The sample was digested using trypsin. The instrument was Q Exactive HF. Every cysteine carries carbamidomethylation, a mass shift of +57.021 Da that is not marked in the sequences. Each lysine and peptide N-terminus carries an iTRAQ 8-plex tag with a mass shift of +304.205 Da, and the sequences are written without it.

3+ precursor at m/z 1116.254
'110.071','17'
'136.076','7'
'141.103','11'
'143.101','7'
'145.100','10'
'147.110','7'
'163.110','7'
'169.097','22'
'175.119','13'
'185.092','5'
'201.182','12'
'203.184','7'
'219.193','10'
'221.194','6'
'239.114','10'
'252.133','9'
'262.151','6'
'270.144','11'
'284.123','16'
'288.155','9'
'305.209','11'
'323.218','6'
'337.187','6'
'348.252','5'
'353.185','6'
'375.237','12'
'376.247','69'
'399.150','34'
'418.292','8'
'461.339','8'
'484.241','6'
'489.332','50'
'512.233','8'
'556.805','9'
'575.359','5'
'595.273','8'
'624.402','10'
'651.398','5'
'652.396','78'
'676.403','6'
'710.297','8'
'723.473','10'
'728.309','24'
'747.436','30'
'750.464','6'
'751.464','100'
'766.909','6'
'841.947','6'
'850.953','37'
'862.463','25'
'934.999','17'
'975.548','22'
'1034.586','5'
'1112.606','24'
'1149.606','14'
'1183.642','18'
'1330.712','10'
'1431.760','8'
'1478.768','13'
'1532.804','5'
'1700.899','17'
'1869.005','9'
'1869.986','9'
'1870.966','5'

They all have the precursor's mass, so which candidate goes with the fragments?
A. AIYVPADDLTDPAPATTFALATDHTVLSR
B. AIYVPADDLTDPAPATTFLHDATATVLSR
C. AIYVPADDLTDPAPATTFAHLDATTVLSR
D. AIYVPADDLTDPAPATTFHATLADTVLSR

Option C: AIYVPADDLTDPAPATTFAHLDATTVLSR. The b and y ion matches total 22 for A, 21 for B, 26 for C and 21 for D.

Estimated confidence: secure
Peak identities:
mz,ion
751.464,b4
652.396,b3
376.247,b1
489.332,b2
850.953,y16^2
399.150,int(PADD)
747.436,y7
862.463,y8
1112.606,y10
169.097,int(PA)
975.548,y9
1183.642,y11
934.999,y18^2
1700.899,y16
110.071,immonium H
284.123,int(PAD)
1149.606,b8
1478.768,b11
175.119,y1
375.237,y3
141.103,int(PA-28)
270.144,int(PAT)
1330.712,y12
723.473,a4
624.402,a3
556.805,y10^2
252.133,int(PAT-18)
1869.005,y18
512.233,int(PADDL)
461.339,a2
1431.760,y13
136.076,immonium Y
766.909,y14^2
676.403,y6
337.187,int(PAPA)
262.151,y2
841.947,y16-18^2
1034.586,b7
575.359,y5
348.252,a1
1532.804,y14